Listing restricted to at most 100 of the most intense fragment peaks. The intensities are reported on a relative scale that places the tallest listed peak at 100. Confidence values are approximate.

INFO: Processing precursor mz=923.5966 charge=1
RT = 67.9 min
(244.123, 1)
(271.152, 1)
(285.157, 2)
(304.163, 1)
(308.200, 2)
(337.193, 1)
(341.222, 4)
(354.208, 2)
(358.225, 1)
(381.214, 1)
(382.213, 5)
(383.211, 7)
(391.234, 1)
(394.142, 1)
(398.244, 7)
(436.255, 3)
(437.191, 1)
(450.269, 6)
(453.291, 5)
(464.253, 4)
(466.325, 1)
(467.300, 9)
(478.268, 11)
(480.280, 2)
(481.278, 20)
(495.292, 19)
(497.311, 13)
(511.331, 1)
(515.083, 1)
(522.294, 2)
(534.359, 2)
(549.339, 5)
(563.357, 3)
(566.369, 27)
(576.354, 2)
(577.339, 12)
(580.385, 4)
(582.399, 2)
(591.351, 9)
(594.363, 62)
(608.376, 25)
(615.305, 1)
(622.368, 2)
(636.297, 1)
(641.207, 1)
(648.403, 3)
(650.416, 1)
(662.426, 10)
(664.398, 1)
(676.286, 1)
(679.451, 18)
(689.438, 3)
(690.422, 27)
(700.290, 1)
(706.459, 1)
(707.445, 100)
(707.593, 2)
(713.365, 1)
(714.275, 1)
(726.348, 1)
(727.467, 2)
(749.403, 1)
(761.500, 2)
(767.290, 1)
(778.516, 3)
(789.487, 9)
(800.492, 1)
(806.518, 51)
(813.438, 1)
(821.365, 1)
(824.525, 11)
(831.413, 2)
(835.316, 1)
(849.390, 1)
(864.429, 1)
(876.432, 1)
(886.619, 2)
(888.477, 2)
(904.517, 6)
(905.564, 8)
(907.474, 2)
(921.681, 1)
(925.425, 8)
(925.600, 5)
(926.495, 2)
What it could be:
* VPLGNLIVV (98%)
Calculated monoisotopic mass: 922.5852 Da | Cleavages seen: 6 of 8 | Protein match: F-box only protein 7 (FBXO7, Q9Y3I1) | Location: 253-261 | Protein's organism: Homo sapiens | Order not shown by the fragments: L3-N5
Fragment ions:
727.47: y(7)
824.53: y(8)
481.28: b(5)
594.36: b(6)
707.45: b(7)
806.52: b(8)
464.25: b(5)-NH3
576.35: b(6)-H2O
577.34: b(6)-NH3
689.44: b(7)-H2O
690.42: b(7)-NH3
789.49: b(8)-NH3
566.37: a(6)
679.45: a(7)
778.52: a(8)
285.16: internal LGN
341.22: internal NLI
382.21: internal PLGN
398.24: internal LGNL
495.29: internal PLGNL
608.38: internal PLGNLI

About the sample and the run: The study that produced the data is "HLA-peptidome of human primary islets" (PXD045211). The sample was obtained from Homo sapiens. Sample details: material: pancreatic islets; clinical group: non-diabetic donor; treatment: none (untreated); extract: HLA class I-bound peptides (W6/32 immunoprecipitation). The spectra come from peptides that were not subjected to protease digestion. Measurements were performed with timsTOF SCP as the instrument.